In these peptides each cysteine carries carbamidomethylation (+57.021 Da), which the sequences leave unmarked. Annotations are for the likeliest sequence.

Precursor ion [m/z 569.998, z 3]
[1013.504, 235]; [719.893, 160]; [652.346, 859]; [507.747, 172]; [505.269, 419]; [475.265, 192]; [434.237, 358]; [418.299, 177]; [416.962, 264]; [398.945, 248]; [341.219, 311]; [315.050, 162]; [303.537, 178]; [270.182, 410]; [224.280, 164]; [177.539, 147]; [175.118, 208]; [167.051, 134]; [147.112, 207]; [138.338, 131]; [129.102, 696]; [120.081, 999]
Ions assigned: F immonium = 120.081, y1+ = 175.118, b3+ = 270.182, int(GVIA) = 341.219, y4+ = 434.237, y5+ = 505.269, y6+ = 652.346, y13++ = 719.893, y9+ = 1013.504
Peptide call: IGVIALKDFVFATTGR
Posterior probability: 90%
Formula: C80H130N20O21 | Matched intensity: 58% | Bond coverage: 6 of 15 | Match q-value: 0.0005 | From protein: Ribosomal protein eL8/eL30/eS12/Gadd45 domain-containing protein (H312_00590, A0A059F4B9) | Protein positions: 88-103 | Species: Anncaliia algerae | Neutral mass: 1706.972 Da | Residues whose order the peaks leave open: I1-V3, I4-K7, D8-V10, T13-G15

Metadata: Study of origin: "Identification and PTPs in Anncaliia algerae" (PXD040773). The sample was sourced from Anncaliia algerae. Proteolytic enzyme: trypsin. The spectra come from Q Exactive HF, and fragmentation was by HCD.